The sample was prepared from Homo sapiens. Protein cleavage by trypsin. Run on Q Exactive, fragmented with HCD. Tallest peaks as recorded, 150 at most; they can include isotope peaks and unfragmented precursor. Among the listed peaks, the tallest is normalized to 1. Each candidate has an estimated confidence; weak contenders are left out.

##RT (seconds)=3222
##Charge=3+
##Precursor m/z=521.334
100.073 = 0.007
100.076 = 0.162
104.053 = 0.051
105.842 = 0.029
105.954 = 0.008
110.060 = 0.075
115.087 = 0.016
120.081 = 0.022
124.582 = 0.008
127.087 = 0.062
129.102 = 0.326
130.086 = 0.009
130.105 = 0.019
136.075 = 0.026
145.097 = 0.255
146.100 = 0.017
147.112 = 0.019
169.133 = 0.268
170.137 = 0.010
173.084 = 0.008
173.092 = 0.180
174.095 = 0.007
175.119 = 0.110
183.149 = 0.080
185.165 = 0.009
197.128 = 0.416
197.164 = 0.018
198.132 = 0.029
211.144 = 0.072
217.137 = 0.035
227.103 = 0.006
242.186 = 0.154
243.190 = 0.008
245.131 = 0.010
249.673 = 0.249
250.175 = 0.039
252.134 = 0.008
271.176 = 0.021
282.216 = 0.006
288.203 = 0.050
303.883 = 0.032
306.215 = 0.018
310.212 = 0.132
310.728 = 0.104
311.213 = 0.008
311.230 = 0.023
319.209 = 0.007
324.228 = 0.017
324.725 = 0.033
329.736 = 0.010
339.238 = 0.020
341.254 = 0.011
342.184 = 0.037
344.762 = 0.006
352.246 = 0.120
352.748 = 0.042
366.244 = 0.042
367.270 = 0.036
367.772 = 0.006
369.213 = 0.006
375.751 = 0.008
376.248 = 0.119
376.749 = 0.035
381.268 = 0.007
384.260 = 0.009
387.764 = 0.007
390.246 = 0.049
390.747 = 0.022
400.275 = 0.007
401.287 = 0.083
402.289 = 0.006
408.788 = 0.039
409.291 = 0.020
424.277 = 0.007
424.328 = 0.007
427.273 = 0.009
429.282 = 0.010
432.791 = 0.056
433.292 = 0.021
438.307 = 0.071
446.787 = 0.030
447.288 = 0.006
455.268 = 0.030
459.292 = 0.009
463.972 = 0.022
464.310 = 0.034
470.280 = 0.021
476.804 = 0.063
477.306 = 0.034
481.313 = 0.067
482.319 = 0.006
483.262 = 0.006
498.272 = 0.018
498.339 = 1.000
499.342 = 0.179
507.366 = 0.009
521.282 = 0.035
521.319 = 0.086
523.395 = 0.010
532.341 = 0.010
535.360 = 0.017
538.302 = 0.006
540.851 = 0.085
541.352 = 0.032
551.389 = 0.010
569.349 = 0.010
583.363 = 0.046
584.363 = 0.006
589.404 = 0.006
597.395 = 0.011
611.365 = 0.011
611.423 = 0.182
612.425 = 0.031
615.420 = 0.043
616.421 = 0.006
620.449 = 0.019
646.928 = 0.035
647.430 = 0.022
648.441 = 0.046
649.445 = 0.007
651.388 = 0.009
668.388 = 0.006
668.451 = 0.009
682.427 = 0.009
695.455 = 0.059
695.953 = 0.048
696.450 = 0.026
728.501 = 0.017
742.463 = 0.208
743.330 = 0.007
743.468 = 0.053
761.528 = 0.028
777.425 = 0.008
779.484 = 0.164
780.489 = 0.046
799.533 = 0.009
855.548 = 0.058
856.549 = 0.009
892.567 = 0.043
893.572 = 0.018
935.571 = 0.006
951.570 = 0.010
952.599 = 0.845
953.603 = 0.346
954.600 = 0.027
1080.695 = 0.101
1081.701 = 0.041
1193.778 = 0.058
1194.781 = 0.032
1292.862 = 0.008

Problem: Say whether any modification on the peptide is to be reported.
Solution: No, there is none to report.

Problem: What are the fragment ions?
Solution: M immonium (104.053); a2 (145.097); a2 isotope (146.100); internal PV-CO (169.133); internal PV-CO isotope (170.137); b2 (173.092); b2 isotope (174.095); y1 (175.119); internal PI-CO (183.149); internal PV (197.128); internal PV isotope (198.132); internal PI (211.144); internal IM-CO (217.137); internal IK (242.186); internal IK isotope (243.190); internal IM (245.131); y4++ (249.673); y4++ isotope (250.175); b3-H2O (252.134); y2-NH3 (271.176); y2 (288.203); y5++ (306.215); internal PVI (310.212); internal PVI isotope (311.213); internal LPL (324.228); internal IKP (339.238); internal VIK (341.254); internal PIM (342.184); b4 (369.213); y3-NH3 (384.260); y3 (401.287); y3 isotope (402.289); internal PVIK (438.307); internal PIML (455.268); y12+++ (463.972); y12+++ isotope (464.310); internal KPIM (470.280); y8++ (476.804); y8++ isotope (477.306); y4-NH3 (481.313); y4-NH3 isotope (482.319); y4 (498.339); y4 isotope (499.342); y9-NH3++ (532.341); internal PVIKP (535.360); y9++ (540.851); y9++ isotope (541.352); y10++ (597.395); y5 (611.423); y5 isotope (612.425); y11++ (646.928); y11++ isotope (647.430); internal PVIKPI (648.441); internal PVIKPI isotope (649.445); y12++ (695.455); y12++ isotope (695.953); y12++ 2nd isotope (696.450); y6 (742.463); y6 isotope (743.468); y7 (855.548); y7 isotope (856.549); y8-NH3 (935.571); b9 (951.570); y8 (952.599); y8 isotope (953.603); y8 2nd isotope (954.600); y9 (1080.695); y9 isotope (1081.701); y10 (1193.778); y10 isotope (1194.781)

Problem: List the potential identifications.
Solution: ATPVIKPIMLPLLR
Assignment confidence: near certain
Other candidates: n/a